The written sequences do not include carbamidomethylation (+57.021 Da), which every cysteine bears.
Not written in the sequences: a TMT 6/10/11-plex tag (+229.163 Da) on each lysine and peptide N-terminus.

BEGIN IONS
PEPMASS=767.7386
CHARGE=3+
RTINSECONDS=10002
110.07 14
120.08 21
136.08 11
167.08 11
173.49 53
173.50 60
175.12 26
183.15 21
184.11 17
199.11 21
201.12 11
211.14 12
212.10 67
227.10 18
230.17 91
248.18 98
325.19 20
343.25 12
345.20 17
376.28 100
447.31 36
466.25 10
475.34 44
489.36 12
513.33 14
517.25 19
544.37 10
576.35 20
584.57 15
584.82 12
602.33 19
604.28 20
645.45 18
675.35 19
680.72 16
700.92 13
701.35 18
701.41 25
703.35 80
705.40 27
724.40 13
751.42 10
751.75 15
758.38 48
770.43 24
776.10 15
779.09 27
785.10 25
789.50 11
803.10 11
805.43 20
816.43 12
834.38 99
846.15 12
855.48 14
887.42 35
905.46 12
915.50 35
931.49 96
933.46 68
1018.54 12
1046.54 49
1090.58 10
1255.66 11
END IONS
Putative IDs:
  N[Deamidated]GDSVMVLPNIPEEEAK (confident)
Calculated mass: 2300.1976 Da; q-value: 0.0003; Observed mass: 2300.194 Da
Peak identities: 376.28 = y1, 447.31 = y2, 576.35 = y3, 705.40 = y4, 931.49 = y6, 466.25 = y6²⁺, 1255.66 = y9, 345.20 = b1, 517.25 = b3, 604.28 = b4, 703.35 = b5, 834.38 = b6, 933.46 = b7, 1046.54 = b8, 816.43 = y5-H2O, 675.35 = a5, 905.46 = a7, 1018.54 = a8, 325.19 = internal-LPN, 230.17 = tag ion

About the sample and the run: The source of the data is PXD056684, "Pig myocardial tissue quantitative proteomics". The sample is from Sus scrofa domesticus. Recorded for this sample: strain: Large White; material: myocardial tissue. Proteolytic enzyme: trypsin. MS/MS on Orbitrap Fusion, fragmentation by HCD.